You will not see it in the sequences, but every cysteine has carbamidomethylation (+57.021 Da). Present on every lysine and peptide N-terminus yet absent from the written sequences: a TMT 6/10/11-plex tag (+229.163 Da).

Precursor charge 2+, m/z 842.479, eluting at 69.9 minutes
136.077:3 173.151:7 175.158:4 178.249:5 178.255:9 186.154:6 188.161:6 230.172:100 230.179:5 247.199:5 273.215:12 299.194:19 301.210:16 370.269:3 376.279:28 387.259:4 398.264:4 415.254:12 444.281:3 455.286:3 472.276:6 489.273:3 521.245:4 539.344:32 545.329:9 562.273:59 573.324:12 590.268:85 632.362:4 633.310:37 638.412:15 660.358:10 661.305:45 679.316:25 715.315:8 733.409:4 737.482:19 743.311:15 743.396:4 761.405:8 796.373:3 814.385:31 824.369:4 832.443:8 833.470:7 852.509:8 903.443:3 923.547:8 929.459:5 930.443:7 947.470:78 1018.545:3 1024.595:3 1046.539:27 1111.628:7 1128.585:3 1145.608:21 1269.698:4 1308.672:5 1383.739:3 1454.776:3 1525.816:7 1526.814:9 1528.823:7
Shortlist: {"ANGTSTADVVYK": "very strong, 99%"}
Modifications: only the fixed ones; Elemental formula: C68[13C]8H124N16[15N]2O24; Precursor neutral mass: 1682.943 Da; Termini: one end was not made by the enzyme; Stretches of unproven order: none
Identified fragments:
m/z 230.17: cleaved tag
m/z 947.47: b8
m/z 539.34: y2
m/z 376.28: y1
m/z 1046.54: b9
m/z 1145.61: b10
m/z 737.48: y4
m/z 301.21: b1
m/z 638.41: y3
m/z 273.22: a1
m/z 415.25: b2
m/z 573.32: b4
m/z 660.36: b5
m/z 545.33: a4
m/z 761.41: b6
m/z 923.55: y6
m/z 832.44: b7
m/z 852.51: y5
m/z 1111.63: y8
m/z 930.44: b8-NH3
m/z 833.47: prec-H2O++
m/z 472.28: b3
m/z 929.46: b8-H2O
m/z 1308.67: b11
m/z 387.26: a2
m/z 1269.70: y10
m/z 632.36: a5
m/z 743.40: b6-H2O
m/z 733.41: a6
m/z 1024.60: y7
m/z 1383.74: y11
m/z 444.28: a3
m/z 1018.55: a9
m/z 1128.59: b10-NH3
m/z 136.08: Y immonium

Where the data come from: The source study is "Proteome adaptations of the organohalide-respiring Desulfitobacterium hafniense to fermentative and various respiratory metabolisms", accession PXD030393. The sample derives from Desulfitobacterium hafniense DCB-2. The sample: strain: DCB-2; material: cells; extract: OFF-Gel peptide fraction; fraction: 04. The peptides come from proteins digested with trypsin. Fragment spectra were generated by HCD and measured on Orbitrap Fusion Lumos.